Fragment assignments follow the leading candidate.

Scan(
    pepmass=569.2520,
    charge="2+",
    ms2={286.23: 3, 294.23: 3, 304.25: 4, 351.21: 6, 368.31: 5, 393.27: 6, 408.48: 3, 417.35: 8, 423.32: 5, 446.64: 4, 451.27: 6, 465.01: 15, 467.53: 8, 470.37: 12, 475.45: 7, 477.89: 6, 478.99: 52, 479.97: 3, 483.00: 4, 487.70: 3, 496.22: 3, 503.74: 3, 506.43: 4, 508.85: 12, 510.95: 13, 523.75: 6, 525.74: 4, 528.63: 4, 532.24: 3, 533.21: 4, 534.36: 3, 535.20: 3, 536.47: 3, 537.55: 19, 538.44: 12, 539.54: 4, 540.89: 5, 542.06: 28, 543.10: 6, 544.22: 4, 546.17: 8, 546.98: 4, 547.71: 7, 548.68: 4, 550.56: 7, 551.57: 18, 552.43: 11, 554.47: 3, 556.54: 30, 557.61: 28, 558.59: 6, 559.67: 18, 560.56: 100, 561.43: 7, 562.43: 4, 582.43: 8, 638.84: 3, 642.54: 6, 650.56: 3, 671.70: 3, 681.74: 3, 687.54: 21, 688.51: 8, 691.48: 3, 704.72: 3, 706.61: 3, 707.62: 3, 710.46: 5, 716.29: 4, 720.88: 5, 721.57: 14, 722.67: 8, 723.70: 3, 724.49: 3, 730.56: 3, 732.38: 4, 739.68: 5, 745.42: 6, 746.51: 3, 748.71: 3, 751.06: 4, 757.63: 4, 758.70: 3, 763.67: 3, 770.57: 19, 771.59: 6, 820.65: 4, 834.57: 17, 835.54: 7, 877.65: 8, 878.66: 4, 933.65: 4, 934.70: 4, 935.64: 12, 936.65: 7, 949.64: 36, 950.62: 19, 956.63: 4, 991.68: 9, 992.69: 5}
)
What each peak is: 286.23 b3-H2O, 304.25 b3, 556.54 y4, 560.56 parent-H2O++, 582.43 b5, 687.54 y5, 688.51 y5 13C, 745.42 b6, 746.51 b6 13C, 834.57 y6, 835.54 y6 13C, 949.64 y7, 950.62 y7 13C, 991.68 b8, 992.69 b8 13C
Interpretation: STDFMYVM(+15.99)K - very strong
Mods: oxidation on M8
Elemental formula: C50H76N10O16S2
Calculated monoisotopic mass: 1136.4882 Da
Intensity explained: 32%
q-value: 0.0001
Measured neutral mass: 1136.489 Da

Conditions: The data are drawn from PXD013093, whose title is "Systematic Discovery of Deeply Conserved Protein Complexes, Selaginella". Sample source (organism): Selaginella moellendorffii. Experimental condition: run type: fraction series; material: green tissue; extract: native protein extract, size exclusion chromatography; fraction: SEC fraction 26. Enzymatic digestion was performed using trypsin. Acquisition instrument: Orbitrap Fusion Lumos. Expect fragment mass errors of up to 0.5 m/z.